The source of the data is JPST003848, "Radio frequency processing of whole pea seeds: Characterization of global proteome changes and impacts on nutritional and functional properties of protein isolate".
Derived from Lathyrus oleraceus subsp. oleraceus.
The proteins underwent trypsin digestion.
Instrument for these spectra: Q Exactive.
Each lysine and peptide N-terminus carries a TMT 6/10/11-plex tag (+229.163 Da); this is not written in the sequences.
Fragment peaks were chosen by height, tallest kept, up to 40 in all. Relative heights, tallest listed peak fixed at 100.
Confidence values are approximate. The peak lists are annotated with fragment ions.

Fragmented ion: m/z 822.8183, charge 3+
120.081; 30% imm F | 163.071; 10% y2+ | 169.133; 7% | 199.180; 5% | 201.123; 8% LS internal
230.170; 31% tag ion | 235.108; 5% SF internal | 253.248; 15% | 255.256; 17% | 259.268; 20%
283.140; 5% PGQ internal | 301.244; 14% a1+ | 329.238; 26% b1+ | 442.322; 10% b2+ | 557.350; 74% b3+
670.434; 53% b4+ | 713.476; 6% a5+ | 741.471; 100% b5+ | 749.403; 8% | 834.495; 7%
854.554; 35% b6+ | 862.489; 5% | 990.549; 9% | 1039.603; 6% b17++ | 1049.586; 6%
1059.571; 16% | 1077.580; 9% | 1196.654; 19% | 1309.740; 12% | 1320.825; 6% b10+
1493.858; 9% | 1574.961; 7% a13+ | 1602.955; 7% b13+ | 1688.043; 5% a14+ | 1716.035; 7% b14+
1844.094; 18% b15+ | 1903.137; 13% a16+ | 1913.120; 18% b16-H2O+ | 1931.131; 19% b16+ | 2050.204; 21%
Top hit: VLDLAIPVNRPGQLQSFLLSG
ID confidence: 50%
Next best: VLDLAIPVNRPGQIQSFLLSG (prob. 50%)
Measured neutral mass: 2465.433 Da